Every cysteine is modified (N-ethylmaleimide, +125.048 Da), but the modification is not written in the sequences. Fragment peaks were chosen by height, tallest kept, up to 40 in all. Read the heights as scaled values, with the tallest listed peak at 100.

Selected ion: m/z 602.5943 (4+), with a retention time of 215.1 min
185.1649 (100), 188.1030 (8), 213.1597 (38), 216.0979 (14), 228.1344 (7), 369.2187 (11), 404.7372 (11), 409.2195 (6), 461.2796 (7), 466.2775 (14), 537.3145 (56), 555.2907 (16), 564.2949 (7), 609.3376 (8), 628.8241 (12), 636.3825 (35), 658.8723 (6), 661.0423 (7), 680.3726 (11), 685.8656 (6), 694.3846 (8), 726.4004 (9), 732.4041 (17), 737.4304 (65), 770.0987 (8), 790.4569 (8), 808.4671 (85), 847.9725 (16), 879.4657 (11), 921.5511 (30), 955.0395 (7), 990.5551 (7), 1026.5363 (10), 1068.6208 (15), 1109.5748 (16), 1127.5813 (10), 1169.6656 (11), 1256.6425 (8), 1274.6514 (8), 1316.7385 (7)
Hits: {"VLNTATLHQLFTFLATVAYRK": 0.99}
Modified residues: none; Theoretical neutral mass: 2406.3424 Da; Mass error: +2.4 ppm; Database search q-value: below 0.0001; Protein: Protein purity of essence (poe, Q9VLT5); Position in protein: 514-534
Matched peaks: 185.1649 (a2), 808.4671 (y7), 737.4304 (y6), 537.3145 (y4), 213.1597 (b2), 636.3825 (y5), 921.5511 (y8), 732.4041 (y19+++), 847.9725 (y14++), 1068.6208 (y9), 216.0979 (internal NT), 466.2775 (y3), 404.7372 (y7++), 369.2187 (y6++), 1169.6656 (y10), 694.3846 (y18+++), 790.4569 (y7-H2O), 770.0987 (y20+++), 188.1030 (internal NT-CO), 990.5551 (y17++), 1316.7385 (y11), 955.0395 (y16++), 461.2796 (y8++), 228.1344 (internal LN), 658.8723 (y11++)

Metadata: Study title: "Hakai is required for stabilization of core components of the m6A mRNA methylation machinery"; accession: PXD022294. The sample is from Drosophila melanogaster. The sample: strain: S2R+; material: cells; genotype: control knockdown (lacZ dsRNA). The digestion used trypsin. Mass spectrometer: Q Exactive Plus. Fragmentation method: HCD.